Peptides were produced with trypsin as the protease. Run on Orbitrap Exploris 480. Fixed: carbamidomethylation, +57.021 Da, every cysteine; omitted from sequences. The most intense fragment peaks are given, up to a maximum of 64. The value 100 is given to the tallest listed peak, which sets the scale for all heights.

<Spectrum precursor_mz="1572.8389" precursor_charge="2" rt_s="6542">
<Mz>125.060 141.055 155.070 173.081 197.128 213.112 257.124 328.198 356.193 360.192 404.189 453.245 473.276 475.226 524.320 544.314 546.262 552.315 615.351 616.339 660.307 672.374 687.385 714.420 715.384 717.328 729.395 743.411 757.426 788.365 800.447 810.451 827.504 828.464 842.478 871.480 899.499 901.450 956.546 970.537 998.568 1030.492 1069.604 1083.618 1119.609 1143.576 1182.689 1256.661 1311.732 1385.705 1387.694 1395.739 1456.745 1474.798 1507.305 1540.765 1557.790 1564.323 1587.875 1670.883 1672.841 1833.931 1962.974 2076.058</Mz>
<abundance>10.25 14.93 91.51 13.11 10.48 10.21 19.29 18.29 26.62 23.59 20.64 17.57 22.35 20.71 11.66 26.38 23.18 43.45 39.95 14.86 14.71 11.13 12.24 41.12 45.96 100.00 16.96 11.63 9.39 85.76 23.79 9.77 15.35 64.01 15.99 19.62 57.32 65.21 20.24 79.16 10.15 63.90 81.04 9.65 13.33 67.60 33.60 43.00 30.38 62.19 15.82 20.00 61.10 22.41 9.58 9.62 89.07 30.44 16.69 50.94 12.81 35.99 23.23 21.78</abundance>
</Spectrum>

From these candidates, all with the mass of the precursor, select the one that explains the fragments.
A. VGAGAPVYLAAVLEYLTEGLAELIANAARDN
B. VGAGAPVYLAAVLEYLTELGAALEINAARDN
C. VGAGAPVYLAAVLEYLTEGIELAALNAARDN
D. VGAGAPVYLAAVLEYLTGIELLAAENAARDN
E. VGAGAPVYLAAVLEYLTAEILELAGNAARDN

Answer: E

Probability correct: 0.99
Fragment assignments: 404.189 y3 | 475.226 y4 | 546.262 y5 | 660.307 y6 | 717.328 y7 | 788.365 y8 | 901.450 y9 | 1030.492 y10 | 1143.576 y11 | 1256.661 y12 | 1385.705 y13 | 1456.745 y14 | 1557.790 y15 | 1670.883 y16 | 1833.931 y17 | 1962.974 y18 | 2076.058 y19 | 356.193 b5 | 453.245 b6 | 552.315 b7 | 715.384 b8 | 828.464 b9 | 899.499 b10 | 970.537 b11 | 1069.604 b12 | 1182.689 b13 | 1311.732 b14 | 1474.798 b15 | 1587.875 b16 | 1540.765 y15-NH3 | 810.451 b9-H2O | 328.198 a5 | 524.320 a7 | 687.385 a8 | 1564.323 precursor-NH3++ | 197.128 int PV | 257.124 int NAA | 360.192 int PVY | 473.276 int PVYL | 544.314 int PVYLA | 615.351 int PVYLAA